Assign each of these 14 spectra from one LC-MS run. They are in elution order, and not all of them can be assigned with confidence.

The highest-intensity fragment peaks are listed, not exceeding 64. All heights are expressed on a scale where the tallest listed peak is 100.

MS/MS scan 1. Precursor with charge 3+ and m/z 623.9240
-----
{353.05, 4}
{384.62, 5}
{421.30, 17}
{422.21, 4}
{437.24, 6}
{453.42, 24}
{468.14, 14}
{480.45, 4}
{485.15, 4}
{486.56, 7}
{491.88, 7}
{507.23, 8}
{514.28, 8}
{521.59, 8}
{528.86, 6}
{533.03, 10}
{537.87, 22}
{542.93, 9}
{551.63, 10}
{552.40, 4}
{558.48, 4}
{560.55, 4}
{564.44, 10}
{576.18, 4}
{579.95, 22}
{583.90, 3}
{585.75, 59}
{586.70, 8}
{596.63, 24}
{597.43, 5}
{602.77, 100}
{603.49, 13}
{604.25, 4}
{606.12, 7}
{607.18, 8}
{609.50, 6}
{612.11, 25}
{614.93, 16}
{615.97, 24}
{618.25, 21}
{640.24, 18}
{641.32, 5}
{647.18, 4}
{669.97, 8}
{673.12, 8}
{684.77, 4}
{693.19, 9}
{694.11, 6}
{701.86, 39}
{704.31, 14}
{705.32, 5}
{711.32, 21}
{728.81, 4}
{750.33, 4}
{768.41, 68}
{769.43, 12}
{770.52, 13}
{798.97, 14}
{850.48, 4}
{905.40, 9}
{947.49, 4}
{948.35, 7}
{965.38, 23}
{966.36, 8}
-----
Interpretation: N(deam)GTGHGN(deam)STHHGPEYM(ox)R
Probability: 95%
Chemical formula: C75H108N26O29S; Bonds covered: 9 of 16; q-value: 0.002; Protein: Hemopexin (HPX, P02790)
Assigned peaks: 768.41: y6, 585.75: y16^3, 701.86: y12^2, 453.42: y7^2, 615.97: y10^2, 965.38: b10, 711.32: y5, 618.25: prec-H2O^3, 640.24: b7, 798.97: y14^2, 468.14: b5, 770.52: y13^2, 769.43: y6 iso1, 533.03: y14^3, 551.63: b11^2, 905.40: y7, 542.93: b11-H2O^2, 507.23: b6-H2O, 966.36: b10 iso1, 948.35: b10-NH3, 641.32: b7 iso1, 485.15: y3, 750.33: y6-H2O

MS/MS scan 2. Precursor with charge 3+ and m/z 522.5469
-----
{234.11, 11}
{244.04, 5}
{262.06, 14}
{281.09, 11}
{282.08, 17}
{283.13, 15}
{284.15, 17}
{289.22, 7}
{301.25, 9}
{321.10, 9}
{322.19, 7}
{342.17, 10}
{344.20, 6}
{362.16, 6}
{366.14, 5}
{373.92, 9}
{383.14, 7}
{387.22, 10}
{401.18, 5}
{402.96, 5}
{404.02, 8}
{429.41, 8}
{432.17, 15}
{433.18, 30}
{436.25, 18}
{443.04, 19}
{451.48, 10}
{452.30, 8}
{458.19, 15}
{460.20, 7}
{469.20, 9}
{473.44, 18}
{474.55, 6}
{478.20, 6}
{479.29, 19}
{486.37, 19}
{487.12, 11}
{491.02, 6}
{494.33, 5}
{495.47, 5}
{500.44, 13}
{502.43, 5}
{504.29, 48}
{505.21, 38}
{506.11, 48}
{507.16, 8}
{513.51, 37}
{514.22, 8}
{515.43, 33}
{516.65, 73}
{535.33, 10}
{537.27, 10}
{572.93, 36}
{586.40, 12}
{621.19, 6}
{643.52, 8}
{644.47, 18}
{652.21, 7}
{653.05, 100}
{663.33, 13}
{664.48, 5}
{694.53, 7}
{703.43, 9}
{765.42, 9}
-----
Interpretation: C(cam)TC(cam)N(deam)GATHQVTC(cam)R
Probability: 90%
Lower-ranked matches: C(cam)TC(cam)NGATHQ(deam)VTC(cam)R (5%)
These differ only in where the modification sits.
Chemical formula: C58H96N22O23S3; Bonds covered: 9 of 12; Protein: IgGFc-binding protein (FCGBP, Q9Y6R7)
Assigned peaks, assuming the first: 653.05: y11^2, 572.93: y10^2, 515.43: y9^2, 436.25: y3, 262.06: b2, 663.33: y5, 487.12: y8^2, 234.11: a2, 535.33: y4, 451.48: y7^2, 537.27: b4, 703.43: y12^2, 404.02: b3-H2O, 244.04: b2-H2O, 664.48: y5 iso1

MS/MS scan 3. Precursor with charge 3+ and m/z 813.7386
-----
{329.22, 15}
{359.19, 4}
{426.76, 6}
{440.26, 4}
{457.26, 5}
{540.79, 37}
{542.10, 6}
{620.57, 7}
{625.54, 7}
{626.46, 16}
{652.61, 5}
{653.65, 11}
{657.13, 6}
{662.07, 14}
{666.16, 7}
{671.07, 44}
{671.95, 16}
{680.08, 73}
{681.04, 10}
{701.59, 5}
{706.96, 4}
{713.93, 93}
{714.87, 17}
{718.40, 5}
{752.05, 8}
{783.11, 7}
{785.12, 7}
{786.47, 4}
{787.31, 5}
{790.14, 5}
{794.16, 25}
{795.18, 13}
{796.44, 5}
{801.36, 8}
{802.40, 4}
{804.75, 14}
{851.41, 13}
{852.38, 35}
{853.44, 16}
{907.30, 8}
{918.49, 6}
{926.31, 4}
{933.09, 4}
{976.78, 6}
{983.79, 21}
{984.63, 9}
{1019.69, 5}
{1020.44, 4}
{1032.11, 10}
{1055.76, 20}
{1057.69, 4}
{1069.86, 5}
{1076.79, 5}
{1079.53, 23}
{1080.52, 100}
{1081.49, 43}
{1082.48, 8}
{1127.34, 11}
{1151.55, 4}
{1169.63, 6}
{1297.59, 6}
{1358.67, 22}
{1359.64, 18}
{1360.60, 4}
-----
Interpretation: GQPLSPEKYVTSAPMPEPQ(deam)APGR as its M+1 isotope
Probability: 80%
Lower-ranked matches: GQ(deam)PLSPEKYVTSAPMPEPQ(deam)APGR (10%)
The extra dalton could be deamidation or an isotope peak.
Protein: Immunoglobulin heavy constant mu (IGHM, P01871)
Assigned peaks, assuming the first: 1080.52: y10, 680.08: b13^2, 1081.49: y10 iso1, 540.79: y10^2, 852.38: y8, 794.16: b15^2, 1358.67: b13, 1055.76: b20^2, 1359.64: b13 iso1, 853.44: y8 iso1, 626.46: y6, 329.22: y3, 1127.34: y21^2, 907.30: b17^2, 801.36: y15^2, 426.76: y8^2, 1151.55: y11

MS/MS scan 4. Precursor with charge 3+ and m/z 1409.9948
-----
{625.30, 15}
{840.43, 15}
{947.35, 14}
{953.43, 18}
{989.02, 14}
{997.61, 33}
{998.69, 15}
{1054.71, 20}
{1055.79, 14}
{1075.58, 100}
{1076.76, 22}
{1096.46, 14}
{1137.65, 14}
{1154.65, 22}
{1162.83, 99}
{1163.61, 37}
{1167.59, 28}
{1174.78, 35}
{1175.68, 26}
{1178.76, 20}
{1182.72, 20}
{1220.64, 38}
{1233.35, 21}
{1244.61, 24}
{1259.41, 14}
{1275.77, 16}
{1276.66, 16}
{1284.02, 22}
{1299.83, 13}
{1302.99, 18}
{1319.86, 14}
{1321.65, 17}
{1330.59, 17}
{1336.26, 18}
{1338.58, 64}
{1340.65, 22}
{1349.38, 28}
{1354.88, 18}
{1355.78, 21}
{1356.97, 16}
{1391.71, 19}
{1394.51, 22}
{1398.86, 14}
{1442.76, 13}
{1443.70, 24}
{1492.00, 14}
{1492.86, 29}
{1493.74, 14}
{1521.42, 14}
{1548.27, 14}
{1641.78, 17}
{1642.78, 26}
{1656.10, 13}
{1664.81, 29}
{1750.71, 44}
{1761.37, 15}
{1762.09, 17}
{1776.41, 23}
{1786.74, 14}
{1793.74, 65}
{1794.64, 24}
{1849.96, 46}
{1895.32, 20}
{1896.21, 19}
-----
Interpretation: VDNALQSGNSQESVTEQ(deam)DSKDSTYSLSSTLTLSKADYEK as its M+1 isotope
Probability: 35%
Lower-ranked matches: VDN(deam)ALQSGNSQ(deam)ESVTEQDSKDSTYSLSSTLTLSKADYEK (10%); VDN(deam)ALQSGNSQESVTEQDSKDSTYSLSSTLTLSKADYEK as its M+1 isotope (10%); VDN(deam)ALQSGNSQESVTEQ(deam)DSKDSTYSLSSTLTLSKADYEK (5%)
Assigned peaks, assuming the first: 1162.83: y21^2, 1793.74: y33^2, 1338.58: y37^3, 1750.71: y32^2, 997.61: y18^2, 1664.81: y30^2, 1492.86: y27^2, 1167.59: y10, 1349.38: y24^2, 1642.78: y15, 1355.78: y12, 1895.32: b36^2, 1054.71: y9, 953.43: y8, 1641.78: b16-H2O, 1330.59: b13, 1356.97: y12 iso1, 1275.77: y23-H2O^2, 840.43: y7, 625.30: y5, 1096.46: b11-H2O, 1055.79: y9 iso1, 1442.76: y13

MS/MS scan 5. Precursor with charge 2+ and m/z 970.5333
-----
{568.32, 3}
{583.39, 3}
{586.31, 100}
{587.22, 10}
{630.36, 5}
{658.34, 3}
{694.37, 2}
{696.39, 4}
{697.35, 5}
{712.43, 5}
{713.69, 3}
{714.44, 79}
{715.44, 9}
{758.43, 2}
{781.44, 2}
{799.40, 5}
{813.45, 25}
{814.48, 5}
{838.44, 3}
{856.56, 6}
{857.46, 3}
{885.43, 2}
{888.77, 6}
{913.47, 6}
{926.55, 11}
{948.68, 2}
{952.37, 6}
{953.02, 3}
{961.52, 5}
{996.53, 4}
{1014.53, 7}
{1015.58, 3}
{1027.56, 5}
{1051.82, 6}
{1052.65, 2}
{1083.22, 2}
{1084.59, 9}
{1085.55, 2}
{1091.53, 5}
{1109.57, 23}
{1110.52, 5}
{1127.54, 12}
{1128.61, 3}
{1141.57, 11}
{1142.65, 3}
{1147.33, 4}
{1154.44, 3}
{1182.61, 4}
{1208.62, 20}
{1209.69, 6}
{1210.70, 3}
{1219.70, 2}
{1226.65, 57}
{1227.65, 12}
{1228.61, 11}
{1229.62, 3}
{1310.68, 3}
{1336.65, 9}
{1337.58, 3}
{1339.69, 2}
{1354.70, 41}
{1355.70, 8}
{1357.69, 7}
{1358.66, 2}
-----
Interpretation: EVKLLESGGGLVQPGGSLLS
Probability: 90%
Chemical formula: C85H146N22O29; Bonds covered: 8 of 19; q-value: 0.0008
Assigned peaks: 1228.61: y14, 1141.57: y13, 1084.59: y12, 1357.69: y15, 913.47: b9, 799.40: b7, 1027.56: y11, 712.43: b6, 630.36: y7, 1182.61: b12, 583.39: b5, 1142.65: y13 iso1, 1229.62: y14 iso1, 838.44: b8-H2O, 857.46: y9, 1310.68: b13, 1358.66: y15 iso1, 1339.69: y15-H2O, 758.43: y8, 1085.55: y12 iso1, 781.44: b7-H2O, 885.43: a9, 694.37: b6-H2O

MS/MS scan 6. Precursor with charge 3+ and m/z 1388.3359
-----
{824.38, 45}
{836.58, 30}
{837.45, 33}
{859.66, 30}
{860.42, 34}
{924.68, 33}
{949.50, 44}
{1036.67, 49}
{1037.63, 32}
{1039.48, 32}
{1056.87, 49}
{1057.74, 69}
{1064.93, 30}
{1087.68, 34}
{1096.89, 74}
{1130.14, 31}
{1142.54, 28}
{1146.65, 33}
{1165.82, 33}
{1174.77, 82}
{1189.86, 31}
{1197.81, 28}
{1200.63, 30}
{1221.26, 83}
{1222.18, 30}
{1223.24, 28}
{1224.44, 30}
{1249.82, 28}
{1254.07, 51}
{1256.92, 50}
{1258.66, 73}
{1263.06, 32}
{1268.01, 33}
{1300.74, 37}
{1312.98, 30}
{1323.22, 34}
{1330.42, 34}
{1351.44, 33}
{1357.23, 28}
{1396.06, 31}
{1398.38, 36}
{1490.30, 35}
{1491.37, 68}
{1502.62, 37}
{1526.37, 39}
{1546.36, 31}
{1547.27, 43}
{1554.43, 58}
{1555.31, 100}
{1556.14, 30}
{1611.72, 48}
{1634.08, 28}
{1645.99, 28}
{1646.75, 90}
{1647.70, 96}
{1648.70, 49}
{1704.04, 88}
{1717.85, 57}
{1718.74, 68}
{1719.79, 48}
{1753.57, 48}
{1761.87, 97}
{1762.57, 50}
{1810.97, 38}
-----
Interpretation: VQWKVDNALQSGNSQ(deam)ESVTEQ(deam)DSKDSTYSLSSTLTLSK
Probability: 20%
Lower-ranked matches: VQWKVDNALQSGN(deam)SQESVTEQ(deam)DSKDSTYSLSSTLTLSK (15%); VQWKVDNALQSGNSQESVTEQ(deam)DSKDSTYSLSSTLTLSK as its M+1 isotope (10%); VQWKVDNALQ(deam)SGNSQESVTEQ(deam)DSKDSTYSLSSTLTLSK (10%)
Assigned peaks, assuming the first: 1555.31: y29^2, 1761.87: y33^2, 1096.89: y20^2, 1491.37: y28^2, 1718.74: y16 iso1, 1717.85: y16, 1254.07: y23^2, 1036.67: y10, 1611.72: y30^2, 949.50: y9, 1502.62: y14, 1300.74: y12, 1037.63: y10 iso1, 1189.86: y22^2, 836.58: y8 or y23^3

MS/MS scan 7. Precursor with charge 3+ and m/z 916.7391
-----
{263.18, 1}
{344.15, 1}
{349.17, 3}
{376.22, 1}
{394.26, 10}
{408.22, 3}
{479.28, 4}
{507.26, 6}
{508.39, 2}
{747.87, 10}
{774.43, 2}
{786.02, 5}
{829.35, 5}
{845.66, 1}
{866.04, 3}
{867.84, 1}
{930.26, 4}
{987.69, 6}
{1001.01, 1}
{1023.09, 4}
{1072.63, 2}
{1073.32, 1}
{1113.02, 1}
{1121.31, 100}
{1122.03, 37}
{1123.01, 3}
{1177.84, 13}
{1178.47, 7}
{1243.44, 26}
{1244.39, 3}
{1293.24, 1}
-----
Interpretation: YVMLPVADQ(deam)YDC(cam)ITHYEGSTC(cam)PK
Probability: 75%
Lower-ranked matches: YVMLPVADQYDC(cam)ITHYEGSTC(cam)PK as its M+1 isotope (5%)
The extra dalton could be deamidation or an isotope peak.
Assigned peaks, assuming the first: 1121.31: y19^2, 1243.44: y21^2, 1177.84: y20^2, 747.87: y19^3, 394.26: b3, 507.26: b4, 829.35: y21^3, 930.26: y15^2, 866.04: y14^2, 774.43: b7, 508.39: b4 iso1, 263.18: b2

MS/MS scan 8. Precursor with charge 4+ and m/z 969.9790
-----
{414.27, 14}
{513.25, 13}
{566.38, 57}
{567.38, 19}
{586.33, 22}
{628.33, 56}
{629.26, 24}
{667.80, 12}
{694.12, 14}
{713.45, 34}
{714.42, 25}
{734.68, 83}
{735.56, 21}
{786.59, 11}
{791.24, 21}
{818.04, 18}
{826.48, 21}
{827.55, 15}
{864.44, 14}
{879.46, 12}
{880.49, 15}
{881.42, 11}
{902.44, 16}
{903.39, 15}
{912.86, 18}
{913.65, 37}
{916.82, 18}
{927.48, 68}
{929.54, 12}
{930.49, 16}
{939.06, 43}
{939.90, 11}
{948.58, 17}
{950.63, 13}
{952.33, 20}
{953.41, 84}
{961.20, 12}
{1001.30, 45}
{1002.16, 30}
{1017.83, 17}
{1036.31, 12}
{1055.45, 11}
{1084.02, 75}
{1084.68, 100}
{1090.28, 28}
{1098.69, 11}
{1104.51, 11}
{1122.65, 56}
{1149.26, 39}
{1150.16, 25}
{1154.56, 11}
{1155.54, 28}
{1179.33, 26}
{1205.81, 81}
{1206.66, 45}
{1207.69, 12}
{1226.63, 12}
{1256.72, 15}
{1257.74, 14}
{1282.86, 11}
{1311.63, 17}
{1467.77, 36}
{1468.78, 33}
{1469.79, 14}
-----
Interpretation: no confident match

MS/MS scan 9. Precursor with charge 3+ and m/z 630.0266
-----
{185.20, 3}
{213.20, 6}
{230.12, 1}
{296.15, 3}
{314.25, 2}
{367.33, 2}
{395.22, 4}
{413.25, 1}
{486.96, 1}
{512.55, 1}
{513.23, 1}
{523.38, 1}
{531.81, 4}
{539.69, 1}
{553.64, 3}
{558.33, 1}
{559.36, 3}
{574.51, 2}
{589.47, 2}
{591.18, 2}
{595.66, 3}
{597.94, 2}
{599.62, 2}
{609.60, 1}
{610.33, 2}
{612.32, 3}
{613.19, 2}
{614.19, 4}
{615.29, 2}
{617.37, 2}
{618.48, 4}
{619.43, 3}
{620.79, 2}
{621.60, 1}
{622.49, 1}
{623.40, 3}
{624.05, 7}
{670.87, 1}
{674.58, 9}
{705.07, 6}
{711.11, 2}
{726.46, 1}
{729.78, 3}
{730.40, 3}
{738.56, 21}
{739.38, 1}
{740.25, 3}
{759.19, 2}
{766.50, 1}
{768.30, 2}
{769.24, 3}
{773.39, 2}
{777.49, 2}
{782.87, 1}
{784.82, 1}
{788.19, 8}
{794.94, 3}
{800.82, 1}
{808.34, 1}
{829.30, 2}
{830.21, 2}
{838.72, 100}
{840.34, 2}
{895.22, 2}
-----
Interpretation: VITVQVAN(deam)FTLRLEQR
Probability: 65%
Lower-ranked matches: VITVQVANFTLRLEQ(deam)R (20%)
These differ only in where the modification sits.
Protein: IgGFc-binding protein (FCGBP, Q9Y6R7)
Assigned peaks, assuming the first: 838.72: y14^2, 738.56: y12^2, 674.58: y11^2, 788.19: y13^2, 213.20: b2, 395.22: b4-H2O, 531.81: y8^2, 185.20: a2, 623.40: b6-NH3, 296.15: b3-H2O, 589.47: y9^2

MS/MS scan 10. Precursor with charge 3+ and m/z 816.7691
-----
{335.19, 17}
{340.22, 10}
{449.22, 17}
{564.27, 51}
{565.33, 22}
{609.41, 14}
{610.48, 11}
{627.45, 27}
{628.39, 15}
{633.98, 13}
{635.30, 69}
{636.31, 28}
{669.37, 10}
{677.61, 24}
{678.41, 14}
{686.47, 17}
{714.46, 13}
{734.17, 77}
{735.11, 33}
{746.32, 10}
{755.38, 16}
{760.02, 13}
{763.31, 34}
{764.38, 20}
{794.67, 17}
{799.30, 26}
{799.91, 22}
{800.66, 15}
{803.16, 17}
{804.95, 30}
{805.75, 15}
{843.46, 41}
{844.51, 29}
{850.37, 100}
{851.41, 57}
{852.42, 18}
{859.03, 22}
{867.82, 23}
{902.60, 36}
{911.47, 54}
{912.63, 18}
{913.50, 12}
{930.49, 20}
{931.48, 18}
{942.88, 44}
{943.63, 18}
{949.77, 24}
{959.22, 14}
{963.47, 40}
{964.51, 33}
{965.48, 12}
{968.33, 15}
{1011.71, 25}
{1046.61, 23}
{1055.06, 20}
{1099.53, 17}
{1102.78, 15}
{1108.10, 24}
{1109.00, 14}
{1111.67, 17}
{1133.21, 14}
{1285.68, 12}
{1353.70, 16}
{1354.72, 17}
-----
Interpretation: LLISSLSESPASVSILSQ(deam)ADNTSK
Probability: 30%
Assigned peaks: 734.17: b15-H2O^2, 635.30: y6, 851.41: y8, 911.47: y18^2, 564.27: y5, 942.88: b19^2, 843.46: b8, 902.60: y18-H2O^2 or a9, 964.51: y9, 636.31: y6 iso1, 627.45: b6, 1011.71: y20^2, 1108.10: b22^2, 677.61: b14-H2O^2, 867.82: y17^2, 565.33: y5 iso1, 930.49: b9, 764.38: y7, 1055.06: y21^2, 852.42: y8 iso1, 686.47: b14^2 or a7, 1111.67: y22^2, 335.19: y3, 449.22: y4, 1353.70: b14-H2O, 968.33: y19^2, 609.41: b6-H2O, 760.02: y15^2, 633.98: b13-H2O^2, 714.46: b7, 965.48: y9 iso1, 746.32: y7-H2O, 340.22: b3

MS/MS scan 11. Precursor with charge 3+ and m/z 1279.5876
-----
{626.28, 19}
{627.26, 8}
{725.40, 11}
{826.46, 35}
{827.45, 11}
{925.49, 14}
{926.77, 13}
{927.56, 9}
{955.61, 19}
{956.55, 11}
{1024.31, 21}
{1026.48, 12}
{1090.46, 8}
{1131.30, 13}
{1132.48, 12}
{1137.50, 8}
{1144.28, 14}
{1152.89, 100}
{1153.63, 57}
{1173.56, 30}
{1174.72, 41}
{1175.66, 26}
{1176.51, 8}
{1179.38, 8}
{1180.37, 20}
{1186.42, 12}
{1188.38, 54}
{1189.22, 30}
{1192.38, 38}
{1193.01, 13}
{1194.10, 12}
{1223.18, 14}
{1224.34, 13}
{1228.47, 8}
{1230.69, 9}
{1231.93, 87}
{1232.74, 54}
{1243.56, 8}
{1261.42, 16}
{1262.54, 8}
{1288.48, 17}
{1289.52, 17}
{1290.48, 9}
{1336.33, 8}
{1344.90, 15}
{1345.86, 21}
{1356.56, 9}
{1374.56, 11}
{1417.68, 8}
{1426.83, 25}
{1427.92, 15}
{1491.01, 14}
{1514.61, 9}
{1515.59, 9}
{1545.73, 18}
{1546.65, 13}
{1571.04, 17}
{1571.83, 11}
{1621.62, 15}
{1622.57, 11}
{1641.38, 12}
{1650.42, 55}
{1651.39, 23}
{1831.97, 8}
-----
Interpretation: FDFQGTC(cam)EYLLSAPC(cam)HGPPLGAEN(deam)FTVTVAN(deam)EHR
Probability: 70%
Lower-ranked matches: FDFQGTC(cam)EYLLSAPC(cam)HGPPLGAEN(deam)FTVTVANEHR as its M+1 isotope (25%)
The extra dalton could be deamidation or an isotope peak.
Protein: IgGFc-binding protein (FCGBP, Q9Y6R7)
Assigned peaks, assuming the first: 1152.89: y21^2, 1231.93: y23^2, 1650.42: y30^2, 1188.38: y22^2, 1174.72: b21^2 or y10, 1192.38: y32^3, 1426.83: y26^2, 1024.31: y19^2, 1289.52: y11, 1571.04: y28^2, 1288.48: y24^2, 1261.42: b10, 1344.90: y25^2, 1621.62: y29^2, 1491.01: y27^2, 1223.18: y23-H2O^2, 1131.30: b9-NH3, 1641.38: b30^2 or y30-H2O^2, 1374.56: b11, 1356.56: b11-H2O, 1290.48: y11 iso1, 1514.61: b13-H2O, 1230.69: y33^3, 1262.54: b10 iso1, 1243.56: b10-H2O, 1831.97: b33^2, 1336.33: y25-H2O^2, 1417.68: y26-H2O^2

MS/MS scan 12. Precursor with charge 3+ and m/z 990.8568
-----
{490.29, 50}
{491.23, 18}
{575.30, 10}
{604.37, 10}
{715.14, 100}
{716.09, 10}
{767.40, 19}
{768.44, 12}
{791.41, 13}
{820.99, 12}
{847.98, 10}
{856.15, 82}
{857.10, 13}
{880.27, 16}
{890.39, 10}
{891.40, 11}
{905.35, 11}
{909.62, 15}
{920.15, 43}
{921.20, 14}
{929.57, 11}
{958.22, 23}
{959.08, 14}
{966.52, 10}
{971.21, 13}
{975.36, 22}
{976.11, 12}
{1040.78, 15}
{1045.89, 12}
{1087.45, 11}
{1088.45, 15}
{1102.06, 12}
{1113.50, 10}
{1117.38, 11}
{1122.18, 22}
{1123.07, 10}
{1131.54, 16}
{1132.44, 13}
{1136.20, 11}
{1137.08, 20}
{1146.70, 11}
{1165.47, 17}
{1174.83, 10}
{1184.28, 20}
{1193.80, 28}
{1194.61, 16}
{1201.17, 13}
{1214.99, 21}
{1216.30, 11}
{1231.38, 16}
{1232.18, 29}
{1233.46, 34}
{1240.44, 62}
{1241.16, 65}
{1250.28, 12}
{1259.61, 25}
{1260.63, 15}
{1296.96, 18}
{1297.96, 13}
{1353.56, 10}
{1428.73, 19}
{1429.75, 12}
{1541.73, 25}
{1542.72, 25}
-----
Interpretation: TYLYWYLQKPGQPPQLLIYEVSNR as its M+1 isotope
Probability: 90%
Chemical formula: C142H209N33O37; Bonds covered: 8 of 23; Protein: Immunoglobulin kappa variable 2D-29 (IGKV2D-29, A0A075B6S2)
Assigned peaks: 715.14: y12^2, 856.15: y15^2, 920.15: y16^2, 1259.61: b9, 1542.72: b12 iso1, 1541.73: b12, 1122.18: y19^2, 1214.99: y20^2, 767.40: y6, 1428.73: y12, 1131.54: b8, 1040.78: y18^2, 1260.63: b9 iso1, 1132.44: b8 iso1, 1102.06: b18^2, 768.44: y6 iso1, 1429.75: y12 iso1, 604.37: y5, 1113.50: b8-H2O, 890.39: b6

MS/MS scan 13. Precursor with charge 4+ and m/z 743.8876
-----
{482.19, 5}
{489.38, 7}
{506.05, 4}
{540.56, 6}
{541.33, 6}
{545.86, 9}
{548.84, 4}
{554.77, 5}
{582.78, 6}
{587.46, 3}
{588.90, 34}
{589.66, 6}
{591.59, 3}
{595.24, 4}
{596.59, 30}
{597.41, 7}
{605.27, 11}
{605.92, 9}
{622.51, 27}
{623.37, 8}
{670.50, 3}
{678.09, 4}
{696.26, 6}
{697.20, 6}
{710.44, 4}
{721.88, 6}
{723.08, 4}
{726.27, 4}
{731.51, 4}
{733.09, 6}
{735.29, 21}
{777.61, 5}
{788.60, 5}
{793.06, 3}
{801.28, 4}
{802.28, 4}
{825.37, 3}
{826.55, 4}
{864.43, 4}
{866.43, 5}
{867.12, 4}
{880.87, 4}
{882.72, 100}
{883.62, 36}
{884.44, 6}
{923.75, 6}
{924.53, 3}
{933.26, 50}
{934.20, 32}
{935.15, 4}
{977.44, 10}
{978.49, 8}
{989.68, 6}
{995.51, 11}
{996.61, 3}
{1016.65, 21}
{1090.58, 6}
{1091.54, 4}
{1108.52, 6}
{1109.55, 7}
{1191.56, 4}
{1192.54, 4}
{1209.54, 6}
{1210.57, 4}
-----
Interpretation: ESVTDHVNLITPLEKPLQN(deam)FTLC(cam)FR
Probability: 50%
Lower-ranked matches: ESVTDHVNLITPLEKPLQ(deam)NFTLC(cam)FR (35%)
These differ only in where the modification sits.
Protein: Serum amyloid P-component (APCS, P02743)
Assigned peaks, assuming the first: 882.72: y14^2, 933.26: y15^2, 588.90: y14^3, 622.51: y15^3, 995.51: b9, 605.27: b11^2, 977.44: b9-H2O, 545.86: b10-H2O^2, 1090.58: b10-H2O, 1209.54: b11, 1108.52: b10, 989.68: y16^2, 696.26: y5, 482.19: y3, 595.24: y4, 1210.57: b11 iso1, 996.61: b9 iso1

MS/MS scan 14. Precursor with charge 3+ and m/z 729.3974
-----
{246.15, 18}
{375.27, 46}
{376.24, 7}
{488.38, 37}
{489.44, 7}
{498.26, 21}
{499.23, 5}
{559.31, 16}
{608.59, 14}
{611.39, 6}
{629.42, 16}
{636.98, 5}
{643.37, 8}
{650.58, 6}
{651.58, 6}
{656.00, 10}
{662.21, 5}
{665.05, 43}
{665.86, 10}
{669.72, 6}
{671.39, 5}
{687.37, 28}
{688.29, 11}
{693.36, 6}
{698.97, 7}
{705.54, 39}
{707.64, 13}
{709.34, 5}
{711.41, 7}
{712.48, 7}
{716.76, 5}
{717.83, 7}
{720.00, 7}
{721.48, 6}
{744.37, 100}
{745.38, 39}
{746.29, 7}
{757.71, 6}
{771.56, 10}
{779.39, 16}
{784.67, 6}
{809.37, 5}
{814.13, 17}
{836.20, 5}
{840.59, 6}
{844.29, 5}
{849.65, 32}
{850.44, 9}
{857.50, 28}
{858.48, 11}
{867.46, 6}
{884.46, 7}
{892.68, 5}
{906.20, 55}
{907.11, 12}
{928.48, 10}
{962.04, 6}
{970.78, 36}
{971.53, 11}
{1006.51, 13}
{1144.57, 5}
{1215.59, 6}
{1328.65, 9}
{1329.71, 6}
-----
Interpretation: LQ(deam)TLATN(deam)LLASEASDKGNLPK
Probability: 30%
Lower-ranked matches: LQTLATN(deam)LLASEASDKGNLPK as its M+1 isotope (20%)
The extra dalton could be deamidation or an isotope peak.
Assigned peaks, assuming the first: 744.37: b7, 665.05: b13^2, 745.38: b7 iso1, 849.65: b17-H2O^2, 857.50: b8, 779.39: y15^2, 629.42: b6, 771.56: y7, 656.00: b13-H2O^2, 1328.65: b13, 611.39: b6-H2O

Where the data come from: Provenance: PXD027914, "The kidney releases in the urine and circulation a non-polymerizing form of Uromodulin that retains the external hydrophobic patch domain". organism=Homo sapiens. Sample conditions: method: Orbitrap Fusion Lumos, trypsin digest, CID. Protein digestion was performed with trypsin. Fragmentation technique: CID. MS2 resolution: low (0.5 m/z tolerance).